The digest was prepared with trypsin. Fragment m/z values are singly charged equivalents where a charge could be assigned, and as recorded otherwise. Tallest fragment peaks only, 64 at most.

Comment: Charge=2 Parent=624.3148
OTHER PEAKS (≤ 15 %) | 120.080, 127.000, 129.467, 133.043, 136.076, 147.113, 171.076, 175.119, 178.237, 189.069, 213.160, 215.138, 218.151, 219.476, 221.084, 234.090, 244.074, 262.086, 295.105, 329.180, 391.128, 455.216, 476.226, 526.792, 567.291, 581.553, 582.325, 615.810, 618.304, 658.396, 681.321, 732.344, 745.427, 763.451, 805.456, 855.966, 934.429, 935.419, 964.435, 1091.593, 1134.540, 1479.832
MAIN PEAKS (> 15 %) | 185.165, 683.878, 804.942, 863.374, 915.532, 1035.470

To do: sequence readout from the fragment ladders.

For precursor m/z 624.3148 and charge 2+: neutral mass 1246.615 Da.

y series from the C-terminal end, starting value H2O + H+ (19.018):
y1 175.119: +156.101 = R
y3 476.226: +301.107 = a gap (could be D + W, in either order)
y5 732.344: +256.118 = maybe Q + Q
y7 934.429: +202.085 = a gap (could be A + M, or T + T, in either order)
y8 1035.470: +101.041 = T
y9 1134.540: +99.070 = V
Step from the final y ion to the whole peptide (MH+): 113.08 = L/I

What the steps support is LVT<202.085><256.118><301.107>R; they leave the rest open. Read L as L or I.

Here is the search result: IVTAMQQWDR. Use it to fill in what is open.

202.085 Da is AM, whose residues add up to 202.078.
256.118 Da is QQ, whose residues add up to 256.117.
301.107 Da is WD, whose residues add up to 301.106.
Whole peptide: calculated 1246.613 Da, measured 1246.615.

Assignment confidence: confident
Fragment matches: 175.119 (y1+), 476.226 (y3+), 732.344 (y5+), 934.429 (y7+), 1035.470 (y8+), 1134.540 (y9+), 213.160 (b2+), 185.165 (a2+)